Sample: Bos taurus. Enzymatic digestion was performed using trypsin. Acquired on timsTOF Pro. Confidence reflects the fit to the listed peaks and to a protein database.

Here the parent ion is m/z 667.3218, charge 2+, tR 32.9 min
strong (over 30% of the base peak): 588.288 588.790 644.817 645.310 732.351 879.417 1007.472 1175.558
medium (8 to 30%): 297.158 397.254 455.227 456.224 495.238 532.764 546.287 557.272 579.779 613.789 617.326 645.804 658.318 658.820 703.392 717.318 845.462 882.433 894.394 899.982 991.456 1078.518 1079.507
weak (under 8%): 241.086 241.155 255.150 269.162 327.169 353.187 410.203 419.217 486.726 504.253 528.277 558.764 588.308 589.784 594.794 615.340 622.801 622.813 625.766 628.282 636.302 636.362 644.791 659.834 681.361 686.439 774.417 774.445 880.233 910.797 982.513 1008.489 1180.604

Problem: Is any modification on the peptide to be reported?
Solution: Yep: carbamidomethylation on the N-terminus.

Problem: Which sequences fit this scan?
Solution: (cam)-TPAQFDAEELR
Probability: 0.90

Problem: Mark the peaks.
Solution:
546.287 → y4
617.326 → y5
732.351 → y6
879.417 → y7
1007.472 → y8
504.253 → y8^2+
1078.518 → y9
1175.558 → y10
588.288 → y10^2+
327.169 → b3
455.227 → b4
717.318 → b6
528.277 → y4-H2O
495.238 → y8-H2O^2+
579.779 → y10-NH3^2+
658.318 → p-H2O^2+
658.820 → p-NH3^2+
297.158 → internal PAQ
588.790 → y10^2+ isotope

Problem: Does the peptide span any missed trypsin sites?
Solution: None were missed.

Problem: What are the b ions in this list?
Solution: b3, b4 and b6.

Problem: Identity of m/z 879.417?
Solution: Ion: y7. m/z: 879.417. Corresponds to the last 7 residues (FDAEELR), charge 1+.

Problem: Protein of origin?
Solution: Annexin A1 (ANXA1, P46193), residues 114 to 124 (not unique: other genes encoding it, 1).